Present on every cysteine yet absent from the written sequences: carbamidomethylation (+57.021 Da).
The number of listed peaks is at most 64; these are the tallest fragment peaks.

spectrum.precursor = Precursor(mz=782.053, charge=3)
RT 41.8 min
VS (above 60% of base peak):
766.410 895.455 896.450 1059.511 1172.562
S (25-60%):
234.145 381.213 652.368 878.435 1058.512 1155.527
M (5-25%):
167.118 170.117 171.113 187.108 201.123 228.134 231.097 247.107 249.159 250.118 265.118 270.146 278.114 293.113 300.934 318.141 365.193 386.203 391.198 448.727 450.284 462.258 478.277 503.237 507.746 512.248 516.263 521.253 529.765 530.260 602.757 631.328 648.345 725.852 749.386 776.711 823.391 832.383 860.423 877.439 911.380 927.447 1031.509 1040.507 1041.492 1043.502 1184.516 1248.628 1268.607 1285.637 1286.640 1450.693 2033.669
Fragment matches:
- y2 +SK, 234.145
- y3 +F, 381.213
- y5 +GK(+86.04), 652.368
- y6 +N, 766.410
- y7 +E, 895.455
- y8 +Y, 1058.512
- y8++, 529.765
- y9 +N, 1172.562
- y10 +L, 1285.637
- b2 +LN, 228.134
- b3 +H, 365.193
- b4 +L, 478.277
- b8, 896.450
- b8++, 448.727
- b9 +Y, 1059.511
- b9++, 530.260
- b11 +LN, 1286.640
- y7-H2O, 877.439
- y8-H2O, 1040.507
- y9-NH3, 1155.527
- b6-H2O, 648.345
- b8-H2O, 878.435
- b9-H2O, 1041.492
- b9-H2O++, 521.253
- a4, 450.284
- a9, 1031.509
- int LS, 201.123
- int TE, 231.097
- int NY-CO, 250.118
- int EY-CO, 265.118
- int NY, 278.114
- int EY, 293.113
- int NGK(+86.04), 386.203
- int YLN, 391.198
Proposed peptides:
  LNHLSTTEYLNYENGK(+86.04)FSK (highly likely)
Modifications: hydroxyisobutyrylation on K16
Chemical formula: C105H158N26O35
Calculated mass: 2343.1383 Da
Explained intensity: 80%
Backbone bonds with an ion: 12 of 18
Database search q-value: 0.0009
Neutral mass: 2343.137 Da
Order taken from the database: L1-N2, S5-E8, G15-K16, S18-K19

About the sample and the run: The sample: organism: Botrytis cinerea; strain: B05.10; material: mycelium; genotype: wild type; medium: YEPD; extract: anti-lactyllysine enriched tryptic peptides. The enzyme used for digestion was trypsin. Spectra from Q Exactive HF, fragmentation method HCD.